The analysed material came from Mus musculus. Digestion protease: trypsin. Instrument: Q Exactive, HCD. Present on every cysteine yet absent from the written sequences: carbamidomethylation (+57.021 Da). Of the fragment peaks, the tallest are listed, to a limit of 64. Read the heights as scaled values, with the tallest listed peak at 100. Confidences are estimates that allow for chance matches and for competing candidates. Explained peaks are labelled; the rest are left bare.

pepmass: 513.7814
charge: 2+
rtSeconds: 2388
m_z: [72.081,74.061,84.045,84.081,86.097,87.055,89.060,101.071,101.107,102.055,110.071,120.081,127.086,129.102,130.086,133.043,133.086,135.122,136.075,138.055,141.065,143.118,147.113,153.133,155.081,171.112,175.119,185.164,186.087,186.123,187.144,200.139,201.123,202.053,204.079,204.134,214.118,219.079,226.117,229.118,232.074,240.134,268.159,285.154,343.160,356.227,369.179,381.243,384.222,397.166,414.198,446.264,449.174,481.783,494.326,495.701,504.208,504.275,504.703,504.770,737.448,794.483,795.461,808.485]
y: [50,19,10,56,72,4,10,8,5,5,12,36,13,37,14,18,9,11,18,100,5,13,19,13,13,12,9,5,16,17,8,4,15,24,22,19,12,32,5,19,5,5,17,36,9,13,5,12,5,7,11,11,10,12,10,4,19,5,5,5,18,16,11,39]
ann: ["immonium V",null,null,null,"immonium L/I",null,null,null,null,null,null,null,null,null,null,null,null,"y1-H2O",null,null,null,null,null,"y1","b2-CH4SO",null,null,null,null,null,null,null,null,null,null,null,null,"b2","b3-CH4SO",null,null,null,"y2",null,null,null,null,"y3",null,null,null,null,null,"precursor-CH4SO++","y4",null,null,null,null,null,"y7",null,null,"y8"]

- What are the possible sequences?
  1) AM[Oxidation]AGSVLLDK[Label:13C(6)] (confidence 0.99)